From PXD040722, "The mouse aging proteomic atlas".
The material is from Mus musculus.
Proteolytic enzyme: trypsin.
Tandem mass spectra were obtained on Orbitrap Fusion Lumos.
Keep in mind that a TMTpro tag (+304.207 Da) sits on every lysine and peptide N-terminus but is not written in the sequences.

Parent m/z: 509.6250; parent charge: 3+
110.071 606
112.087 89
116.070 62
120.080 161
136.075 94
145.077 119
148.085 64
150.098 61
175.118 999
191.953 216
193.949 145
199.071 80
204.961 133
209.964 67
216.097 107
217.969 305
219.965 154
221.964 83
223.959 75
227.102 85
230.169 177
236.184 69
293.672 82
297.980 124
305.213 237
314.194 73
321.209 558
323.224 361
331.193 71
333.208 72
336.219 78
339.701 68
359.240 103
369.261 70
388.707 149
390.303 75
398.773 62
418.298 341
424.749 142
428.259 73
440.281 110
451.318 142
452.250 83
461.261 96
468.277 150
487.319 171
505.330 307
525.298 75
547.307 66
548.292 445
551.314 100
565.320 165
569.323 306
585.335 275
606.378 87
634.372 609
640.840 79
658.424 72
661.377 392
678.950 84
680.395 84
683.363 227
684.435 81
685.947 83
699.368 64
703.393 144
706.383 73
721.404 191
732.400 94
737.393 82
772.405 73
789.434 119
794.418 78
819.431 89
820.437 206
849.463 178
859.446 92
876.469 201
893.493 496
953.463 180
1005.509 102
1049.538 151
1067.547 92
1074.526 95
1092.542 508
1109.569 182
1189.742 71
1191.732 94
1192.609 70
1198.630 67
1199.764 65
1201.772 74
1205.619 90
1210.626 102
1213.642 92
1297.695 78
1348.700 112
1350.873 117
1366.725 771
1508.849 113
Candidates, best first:
1. LSESQLSFRR (high)
Modifications: only the fixed ones
Chemical formula: C60[13C]7H112N18[15N]2O20
Cleavages seen: 7 of 9
Precursor neutral mass: 1525.853 Da
Order not fixed by the main ion series: S7-R9
Explained peaks: 112.087 = R-NH3 immonium, 120.080 = F immonium, 175.118 = y1, 305.213 = whole tag, 314.194 = y2-NH3, 331.193 = y5-NH3^2, 339.701 = y5^2, 390.303 = a1, 418.298 = b1, 461.261 = y3-NH3, 487.319 = b2-H2O, 505.330 = b2, 547.307 = y4-H2O, 548.292 = y4-NH3, 565.320 = y4, 606.378 = a3, 634.372 = b3, 661.377 = y5-NH3, 703.393 = b4-H2O, 721.404 = b4, 789.434 = y6-NH3, 849.463 = b5, 876.469 = y7-NH3, 893.493 = y7, 1005.509 = y8-NH3, 1092.542 = y9-NH3, 1109.569 = y9